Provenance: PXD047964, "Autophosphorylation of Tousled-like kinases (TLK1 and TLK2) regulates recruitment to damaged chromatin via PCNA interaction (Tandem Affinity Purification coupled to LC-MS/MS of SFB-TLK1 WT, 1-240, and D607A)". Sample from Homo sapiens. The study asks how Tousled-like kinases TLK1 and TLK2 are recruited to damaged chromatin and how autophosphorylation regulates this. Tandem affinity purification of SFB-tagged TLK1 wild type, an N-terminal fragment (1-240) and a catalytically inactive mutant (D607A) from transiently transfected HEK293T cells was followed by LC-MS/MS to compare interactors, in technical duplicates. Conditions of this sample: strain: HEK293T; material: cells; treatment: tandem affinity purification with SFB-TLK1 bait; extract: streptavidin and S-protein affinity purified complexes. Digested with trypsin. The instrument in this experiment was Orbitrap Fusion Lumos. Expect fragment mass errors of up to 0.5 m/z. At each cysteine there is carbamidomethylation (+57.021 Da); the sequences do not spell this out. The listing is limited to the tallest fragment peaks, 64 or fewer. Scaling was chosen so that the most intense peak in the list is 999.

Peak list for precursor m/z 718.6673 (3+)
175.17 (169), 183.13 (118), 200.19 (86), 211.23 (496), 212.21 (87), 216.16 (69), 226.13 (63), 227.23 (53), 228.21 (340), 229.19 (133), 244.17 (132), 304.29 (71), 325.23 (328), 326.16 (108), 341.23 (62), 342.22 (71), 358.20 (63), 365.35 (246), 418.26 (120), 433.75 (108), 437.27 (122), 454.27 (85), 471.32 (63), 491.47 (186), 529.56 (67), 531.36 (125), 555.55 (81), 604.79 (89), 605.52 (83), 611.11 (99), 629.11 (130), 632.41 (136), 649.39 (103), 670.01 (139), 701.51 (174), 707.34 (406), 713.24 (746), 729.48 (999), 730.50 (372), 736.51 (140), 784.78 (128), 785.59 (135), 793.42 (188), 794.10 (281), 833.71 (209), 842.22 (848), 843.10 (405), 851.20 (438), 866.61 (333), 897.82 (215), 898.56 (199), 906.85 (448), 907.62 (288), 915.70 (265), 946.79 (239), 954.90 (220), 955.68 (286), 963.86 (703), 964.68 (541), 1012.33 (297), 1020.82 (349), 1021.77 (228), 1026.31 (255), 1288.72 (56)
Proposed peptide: INNEDN(-17.03)SQFKDHPTLNER
Confidence in the match: 60%
Also possible: INN(-17.03)EDNSQFKDHPTLNER (confidence 5%); INNEDNSQ(-17.03)FKDHPTLNER (confidence 5%); something else (confidence 30%)
Measured neutral mass: 2152.980 Da
Peak annotations, assuming the first: y6 = 729.48, y14(2+) = 842.22, y16(2+) = 963.86, b2-NH3 = 211.23, y15(2+) = 906.85, y6+i = 730.50, y17(2+) = 1020.82, b2 = 228.21, y7 = 866.61, b3-NH3 = 325.23, y6(2+) = 365.35, y8(2+) or y12(3+) = 491.47, y1 = 175.17, y12(2+) = 736.51, y5 = 632.41, y10(2+) = 629.11, y13(2+) = 784.78, y4 = 531.36, y3 = 418.26, y7(2+) = 433.75, a2 = 200.19, b4-NH3 = 454.27, y9(2+) = 555.55, b3 = 342.22, y2 = 304.29, b4 = 471.32, b11 = 1288.72